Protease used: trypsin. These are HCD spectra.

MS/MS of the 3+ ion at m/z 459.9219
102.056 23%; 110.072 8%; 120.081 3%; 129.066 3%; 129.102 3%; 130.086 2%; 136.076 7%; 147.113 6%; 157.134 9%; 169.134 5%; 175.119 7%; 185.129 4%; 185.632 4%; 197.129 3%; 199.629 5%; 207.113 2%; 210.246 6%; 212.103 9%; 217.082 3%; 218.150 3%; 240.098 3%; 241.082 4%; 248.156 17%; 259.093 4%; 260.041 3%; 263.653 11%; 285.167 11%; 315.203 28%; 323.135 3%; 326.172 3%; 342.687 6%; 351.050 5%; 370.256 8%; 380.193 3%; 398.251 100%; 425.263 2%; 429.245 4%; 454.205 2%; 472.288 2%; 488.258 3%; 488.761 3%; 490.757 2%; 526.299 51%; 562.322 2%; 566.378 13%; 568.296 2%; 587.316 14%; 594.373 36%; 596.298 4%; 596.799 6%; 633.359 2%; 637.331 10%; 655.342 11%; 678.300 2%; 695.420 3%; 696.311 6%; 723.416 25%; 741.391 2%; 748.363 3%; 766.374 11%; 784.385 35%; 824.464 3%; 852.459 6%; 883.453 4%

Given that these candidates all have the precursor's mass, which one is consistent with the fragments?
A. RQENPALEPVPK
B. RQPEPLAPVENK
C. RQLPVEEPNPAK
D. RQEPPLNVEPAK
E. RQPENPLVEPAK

C

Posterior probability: 99%
Ions assigned:
mz,ion
147.11,y(1)
218.15,y(2)
315.20,y(3)
429.25,y(4)
526.30,y(5)
263.65,y(5)^2
655.34,y(6)
784.39,y(7)
883.45,y(8)
490.76,y(9)^2
285.17,b(2)
398.25,b(3)
199.63,b(3)^2
248.16,b(4)^2
594.37,b(5)
723.42,b(6)
852.46,b(7)
129.10,y(1)-H2O
130.09,y(1)-NH3
637.33,y(6)-H2O
766.37,y(7)-H2O
370.26,a(3)
566.38,a(5)
695.42,a(6)
824.46,a(7)
169.13,int(PV-CO)
197.13,int(PV)
212.10,int(PN)
241.08,int(EE-H2O)
259.09,int(EE)
326.17,int(PVE)
380.19,int(PNPA)
102.06,imm(E)